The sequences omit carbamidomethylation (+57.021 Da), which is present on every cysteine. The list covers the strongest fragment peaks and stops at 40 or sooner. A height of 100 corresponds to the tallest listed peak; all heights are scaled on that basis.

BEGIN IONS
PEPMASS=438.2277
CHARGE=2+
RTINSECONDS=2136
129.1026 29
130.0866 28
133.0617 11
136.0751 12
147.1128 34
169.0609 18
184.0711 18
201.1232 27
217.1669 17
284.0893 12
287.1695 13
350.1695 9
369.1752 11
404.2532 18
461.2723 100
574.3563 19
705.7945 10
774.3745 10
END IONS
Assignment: EGDIGSGLK
Posterior probability: 99%
PTMs: none; Backbone bonds with an ion: 4 of 8; Observed mass: 874.441 Da; Residues whose order the peaks leave open: E1-D3, S6-L8
Ions assigned:
129.1026	y1-H2O
130.0866	y1-NH3
147.1128	y1
169.0609	b2-H2O
284.0893	b3-H2O
404.2532	y4
461.2723	y5
574.3563	y6

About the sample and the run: The sample is from Aspergillus fumigatus CEA10. The sample: strain: CEA10; extract: SDS buffer extract. Digestion of the proteins employed trypsin. The mass spectrometer used for acquisition was Q Exactive HF.